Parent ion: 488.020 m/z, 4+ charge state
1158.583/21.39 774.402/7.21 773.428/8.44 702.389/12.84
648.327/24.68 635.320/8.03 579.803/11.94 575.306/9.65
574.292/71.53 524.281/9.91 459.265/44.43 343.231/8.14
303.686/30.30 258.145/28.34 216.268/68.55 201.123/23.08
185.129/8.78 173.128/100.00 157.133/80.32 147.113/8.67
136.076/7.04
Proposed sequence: AISIGIVHGADAAAKN(deam)GNIR
Certainty: 0.90
Other possibilities: none close
Molecular formula: C83H141N27O27
Theoretical neutral mass: 1948.0490 Da
Explained intensity: 75%
Backbone bonds with an ion: 8 of 19
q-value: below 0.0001
Fragment assignments:
| m/z | ion |
|---|---|
| 173.128 | int(IS-CO) |
| 157.133 | a2 |
| 574.292 | y5 |
| 459.265 | y4 |
| 258.145 | int(SIG) |
| 648.327 | y13++ |
| 201.123 | int(IS) |
| 1158.583 | y12 |
| 702.389 | y6 |
| 579.803 | y12++ |
| 185.129 | b2 |
| 773.428 | y7 |
| 774.402 | b17++ |

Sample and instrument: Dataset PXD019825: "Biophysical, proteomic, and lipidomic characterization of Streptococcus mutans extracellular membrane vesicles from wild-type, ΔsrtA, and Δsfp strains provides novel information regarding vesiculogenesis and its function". Material from Streptococcus mutans serotype C was analysed. Sample details: material: cytoplasmic membrane; medium: Terleckyj defined medium; genotype: wild type. The enzyme used for digestion was trypsin. Spectra from Q Exactive HF.